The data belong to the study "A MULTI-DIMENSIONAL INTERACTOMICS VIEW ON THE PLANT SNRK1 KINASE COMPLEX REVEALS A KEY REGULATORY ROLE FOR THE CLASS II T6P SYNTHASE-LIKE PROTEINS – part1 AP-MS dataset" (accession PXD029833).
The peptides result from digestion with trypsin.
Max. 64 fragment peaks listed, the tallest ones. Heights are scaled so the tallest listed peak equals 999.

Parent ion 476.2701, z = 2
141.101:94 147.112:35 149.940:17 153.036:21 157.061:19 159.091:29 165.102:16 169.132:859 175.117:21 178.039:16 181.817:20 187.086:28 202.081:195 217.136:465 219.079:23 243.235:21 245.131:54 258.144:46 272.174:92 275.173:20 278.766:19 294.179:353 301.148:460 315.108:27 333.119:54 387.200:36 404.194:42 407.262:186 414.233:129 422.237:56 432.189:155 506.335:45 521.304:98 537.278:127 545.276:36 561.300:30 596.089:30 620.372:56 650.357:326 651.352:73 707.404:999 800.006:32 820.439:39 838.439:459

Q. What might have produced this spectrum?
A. LMSNVIFK
ID confidence: firm, 99%

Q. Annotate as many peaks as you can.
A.
147.112,y1
202.081,internal SN
217.136,a2
219.079,internal MS
245.131,b2
294.179,y2
301.148,internal SNV
315.108,internal MSN-H2O
333.119,internal MSN
407.262,y3
414.233,internal SNVI
432.189,internal MSNV
506.335,y4
545.276,b5
620.372,y5
707.404,y6
820.439,y7-H2O
838.439,y7

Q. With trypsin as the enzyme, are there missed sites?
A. Zero.

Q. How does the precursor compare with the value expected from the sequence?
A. The calculated m/z comes out at 476.2702, for an error of -0.3 ppm.